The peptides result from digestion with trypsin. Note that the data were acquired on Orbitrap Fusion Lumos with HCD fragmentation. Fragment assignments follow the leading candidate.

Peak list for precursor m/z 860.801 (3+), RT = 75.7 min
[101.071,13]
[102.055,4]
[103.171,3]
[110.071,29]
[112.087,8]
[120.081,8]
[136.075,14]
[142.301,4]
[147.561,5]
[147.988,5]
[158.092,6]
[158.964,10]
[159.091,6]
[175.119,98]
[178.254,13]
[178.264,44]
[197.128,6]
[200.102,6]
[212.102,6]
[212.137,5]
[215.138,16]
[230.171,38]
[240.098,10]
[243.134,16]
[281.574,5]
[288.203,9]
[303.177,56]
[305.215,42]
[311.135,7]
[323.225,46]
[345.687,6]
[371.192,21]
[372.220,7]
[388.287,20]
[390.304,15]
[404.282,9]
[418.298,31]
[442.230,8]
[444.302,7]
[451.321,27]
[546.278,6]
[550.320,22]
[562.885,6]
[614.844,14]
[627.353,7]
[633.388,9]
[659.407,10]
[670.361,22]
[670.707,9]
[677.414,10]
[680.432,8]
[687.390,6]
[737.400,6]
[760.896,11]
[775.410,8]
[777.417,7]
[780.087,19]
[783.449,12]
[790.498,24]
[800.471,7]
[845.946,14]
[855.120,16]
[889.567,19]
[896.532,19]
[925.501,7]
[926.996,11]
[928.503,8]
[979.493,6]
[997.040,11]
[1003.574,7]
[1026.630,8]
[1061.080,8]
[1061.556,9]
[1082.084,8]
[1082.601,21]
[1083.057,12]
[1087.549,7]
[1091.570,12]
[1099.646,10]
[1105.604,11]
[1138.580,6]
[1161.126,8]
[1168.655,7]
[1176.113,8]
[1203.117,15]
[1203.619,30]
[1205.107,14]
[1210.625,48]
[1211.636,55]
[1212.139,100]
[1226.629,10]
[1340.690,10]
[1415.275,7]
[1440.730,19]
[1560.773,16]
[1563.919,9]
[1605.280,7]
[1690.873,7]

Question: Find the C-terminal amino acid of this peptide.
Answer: R = arginine.

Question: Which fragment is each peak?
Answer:
175.119 y1 +R
444.302 y3 +IR
687.390 y5 +NE
800.471 y6 +L
1099.646 y8 +WL
550.320 y8(2+)
614.844 y9(2+) +E
760.896 y11(2+) +YE
1105.604 y15(2+)
737.400 y15(3+)
780.087 y16(3+) +Q
243.134 b2 +LE
371.192 b3 +Q
442.230 b4 +A
1003.574 b6 +EK(+304.21)
158.092 y1-17
670.361 y5-17
783.449 y6-17
896.532 y7-17
1082.601 y8-17
1340.690 y10-17
1560.773 y12-17
997.040 y13-17(2+)
1061.080 y14-18(2+)
215.138 a2
855.120 parent-17(3+)
633.388 int(AEK(+304.21))
101.071 immonium Q
102.055 immonium E
112.087 immonium R-17
136.075 immonium Y
159.091 immonium W
305.215 cleaved tag

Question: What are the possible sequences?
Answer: LEQAEK(+304.21)GYEEWLLNEIRR, probability 99%